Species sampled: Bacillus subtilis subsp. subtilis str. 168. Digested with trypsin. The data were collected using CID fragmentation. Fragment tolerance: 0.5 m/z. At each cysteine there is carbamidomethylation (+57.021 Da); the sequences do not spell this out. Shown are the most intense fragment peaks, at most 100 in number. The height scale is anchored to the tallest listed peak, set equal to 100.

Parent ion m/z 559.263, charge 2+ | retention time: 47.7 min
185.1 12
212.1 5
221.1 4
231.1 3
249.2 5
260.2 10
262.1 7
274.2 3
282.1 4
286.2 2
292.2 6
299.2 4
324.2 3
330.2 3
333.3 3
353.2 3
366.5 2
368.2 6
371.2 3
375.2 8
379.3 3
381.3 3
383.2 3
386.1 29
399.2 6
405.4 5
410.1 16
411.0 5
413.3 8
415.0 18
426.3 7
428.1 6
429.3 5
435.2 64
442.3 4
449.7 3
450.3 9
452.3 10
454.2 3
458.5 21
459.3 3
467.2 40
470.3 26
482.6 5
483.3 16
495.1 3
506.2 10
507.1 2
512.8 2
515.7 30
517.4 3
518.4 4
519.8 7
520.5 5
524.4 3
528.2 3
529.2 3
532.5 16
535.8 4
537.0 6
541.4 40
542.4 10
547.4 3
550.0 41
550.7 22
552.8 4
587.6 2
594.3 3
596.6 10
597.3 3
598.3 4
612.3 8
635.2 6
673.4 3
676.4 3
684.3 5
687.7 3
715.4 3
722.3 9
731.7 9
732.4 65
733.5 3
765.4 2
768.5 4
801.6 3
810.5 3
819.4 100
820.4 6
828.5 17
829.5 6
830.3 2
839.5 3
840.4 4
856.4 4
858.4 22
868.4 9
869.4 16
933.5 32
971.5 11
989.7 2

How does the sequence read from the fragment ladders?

For precursor m/z 559.263 and charge 2+: neutral mass 1116.511 Da.

y series, read from the C-terminus, beginning at water plus a proton (19.018):
y2 262.1: +243.1 = a gap consistent with D + K/Q, or E + N, or G + W, or R + S
y3 375.2: +113.1 = L/I
y4 506.2: +131.0 = M
y6 722.3: +216.1 = a gap consistent with D + T, or E + S
y7 819.4: +97.1 = P
y8 933.5: +114.1 = N
Last y -> MH+ (whole peptide): 184.0 = a gap consistent with A + L/I, or P + S

b ions read from the N-terminal end; the starting point is a proton (1.007):
b2 185.1: +184.1 = a gap consistent with A + L/I, or P + S
b3 299.2: +114.1 = N
b5 483.3: +184.1 = a gap consistent with A + L/I, or P + S
b6 612.3: +129.0 = E
b8 856.4: +244.1 = a gap consistent with D + E, or F + P, or L/I + M, or M(+15.99) + P
b9 971.5: +115.1 = D
Final b -> MH+ less water: 128.0 = K/Q

Across the two ladders, b 483.3 to the complement of y 722.3: 87.1 = S

These steps get as far as (184.1 Da)NPSEMLD(K/Q), leaving the gaps open. L = Leu or Ile.

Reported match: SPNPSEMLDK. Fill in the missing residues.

SP weighs 184.085, for the gap of 184.1.
Calculated mass 1116.512 Da; observed 1116.511 Da.

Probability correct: 0.98
Ions assigned: 262.1 = y2, 375.2 = y3, 506.2 = y4, 722.3 = y6, 819.4 = y7, 933.5 = y8, 467.2 = y8^2+, 515.7 = y9^2+, 185.1 = b2, 299.2 = b3, 483.3 = b5, 612.3 = b6, 856.4 = b8, 971.5 = b9, 282.1 = b3-17, 379.3 = b4-17, 594.3 = b6-18, 368.2 = a4, 550.0 = precursor-18^2+, 507.1 = y4 isotope, 820.4 = y7 isotope